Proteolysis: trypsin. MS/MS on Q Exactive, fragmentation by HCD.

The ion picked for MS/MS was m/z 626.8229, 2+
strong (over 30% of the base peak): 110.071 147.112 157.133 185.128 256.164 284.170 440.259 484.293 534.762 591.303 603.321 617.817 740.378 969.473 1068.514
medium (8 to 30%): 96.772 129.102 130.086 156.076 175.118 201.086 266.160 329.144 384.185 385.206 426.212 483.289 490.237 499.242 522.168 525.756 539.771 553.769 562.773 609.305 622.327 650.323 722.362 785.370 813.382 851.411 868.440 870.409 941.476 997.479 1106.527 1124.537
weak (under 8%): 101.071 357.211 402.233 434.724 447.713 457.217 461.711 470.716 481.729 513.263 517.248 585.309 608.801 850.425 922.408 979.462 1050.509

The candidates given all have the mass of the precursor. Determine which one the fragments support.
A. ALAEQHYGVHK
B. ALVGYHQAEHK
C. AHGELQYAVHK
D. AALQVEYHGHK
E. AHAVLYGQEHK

Select A (ALAEQHYGVHK). A count of matched b and y ions gives 22 for A, 10 for B, 7 for C, 10 for D and 6 for E.

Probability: 99%
Matched peaks:
101.071  imm. Q
110.071  imm. H
129.102  y1-H2O
130.086  y1-NH3
147.112  y1
157.133  a2
185.128  b2
201.086  int(AE)
256.164  b3
266.160  y2-H2O
284.170  y2
329.144  int(AEQ)
357.211  a4
385.206  b4
426.212  y7-NH3++
434.724  y7++
440.259  y4
457.217  int(HYGV)
490.237  y8-H2O++
499.242  y8++
513.263  b5
525.756  y9-H2O++
534.762  y9++
553.769  b10++
591.303  y10++
603.321  y5
617.817  precursor-H2O++
622.327  a6
650.323  b6
740.378  y6
813.382  b7
851.411  y7-NH3
868.440  y7
870.409  b8
941.476  a9
969.473  b9
979.462  y8-H2O
997.479  y8
1050.509  y9-H2O
1068.514  y9
1106.527  b10